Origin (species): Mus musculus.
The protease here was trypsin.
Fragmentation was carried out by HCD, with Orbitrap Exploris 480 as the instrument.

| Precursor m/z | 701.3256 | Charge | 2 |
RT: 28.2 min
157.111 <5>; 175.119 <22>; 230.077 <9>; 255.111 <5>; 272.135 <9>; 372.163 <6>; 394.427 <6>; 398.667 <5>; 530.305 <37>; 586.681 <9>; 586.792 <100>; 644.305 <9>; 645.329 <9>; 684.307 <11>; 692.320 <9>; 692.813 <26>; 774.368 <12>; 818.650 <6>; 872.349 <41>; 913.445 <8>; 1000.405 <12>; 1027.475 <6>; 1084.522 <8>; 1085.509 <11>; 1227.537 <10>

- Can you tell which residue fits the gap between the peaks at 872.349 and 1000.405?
  The interval measures 128.056 and matches glutamine (Q), residue mass 128.059.

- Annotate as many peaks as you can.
  175.119 [y1+ +R]; 530.305 [y4+ +QIN]; 645.329 [y5+ +D]; 774.368 [y6+ +E]; 586.792 [y10++]; 644.305 [y11++ +D]; 230.077 [b3+ +GGD]; 872.349 [b9+]; 1000.405 [b10+ +Q]; 1227.537 [b12+ +IN]; 272.135 [y2-NH3+]; 913.445 [y7-NH3+]; 1084.522 [y9-NH3+]; 692.320 [precursor-H2O++]; 692.813 [precursor-NH3++]

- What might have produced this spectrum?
  GGDAGNREDQINR
Posterior probability: 0.99

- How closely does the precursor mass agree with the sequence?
  The m/z should be 701.3269 in theory, so the error is -1.9 ppm.

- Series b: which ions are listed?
  b3, b9, b10 and b12.